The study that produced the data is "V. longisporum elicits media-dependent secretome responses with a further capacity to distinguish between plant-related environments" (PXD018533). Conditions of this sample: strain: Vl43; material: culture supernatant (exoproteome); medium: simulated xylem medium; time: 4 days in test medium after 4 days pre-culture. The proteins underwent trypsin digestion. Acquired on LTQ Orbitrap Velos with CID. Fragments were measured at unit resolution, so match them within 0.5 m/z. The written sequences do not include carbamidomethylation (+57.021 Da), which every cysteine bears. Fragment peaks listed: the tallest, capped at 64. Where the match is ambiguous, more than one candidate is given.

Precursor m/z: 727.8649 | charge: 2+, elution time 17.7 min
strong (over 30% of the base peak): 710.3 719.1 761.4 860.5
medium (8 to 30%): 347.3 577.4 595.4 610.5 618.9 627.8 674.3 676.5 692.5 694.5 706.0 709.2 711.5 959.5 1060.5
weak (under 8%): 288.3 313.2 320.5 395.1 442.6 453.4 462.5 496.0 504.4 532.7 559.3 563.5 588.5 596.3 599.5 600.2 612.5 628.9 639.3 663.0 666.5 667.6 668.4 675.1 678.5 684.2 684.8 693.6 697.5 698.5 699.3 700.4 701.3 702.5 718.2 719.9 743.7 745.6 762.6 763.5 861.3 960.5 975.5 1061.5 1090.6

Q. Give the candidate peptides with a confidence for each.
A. TVGHTVVSPDDTAR, 0.99

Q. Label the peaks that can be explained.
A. 347.3 [y3], 462.5 [y4], 559.3 [y5-H2O], 577.4 [y5 or b6-H2O], 595.4 [b6], 596.3 [b6 13C], 618.9 [y12-H2O 2+], 627.8 [y12 2+], 674.3 [y6], 675.1 [y6 13C], 676.5 [b7-H2O], 694.5 [b7], 719.1 [prec-H2O 2+], 761.4 [y7], 762.6 [y7 13C], 763.5 [b8-H2O], 860.5 [y8], 861.3 [y8 13C], 959.5 [y9], 960.5 [y9 13C], 975.5 [b10-H2O], 1060.5 [y10], 1061.5 [y10 13C], 1090.6 [b11-H2O]

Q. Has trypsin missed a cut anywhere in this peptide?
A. No missed cleavages.

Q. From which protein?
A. phosphomannomutase (BN1708_001894, A0A0G4KCT9), residues 1291 to 1304; it is shared, with other genes numbering 3.

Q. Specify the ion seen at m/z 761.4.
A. m/z 761.4 is y7: the last 7 residues (SPDDTAR), charge 1+.

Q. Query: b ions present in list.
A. b6 and b7.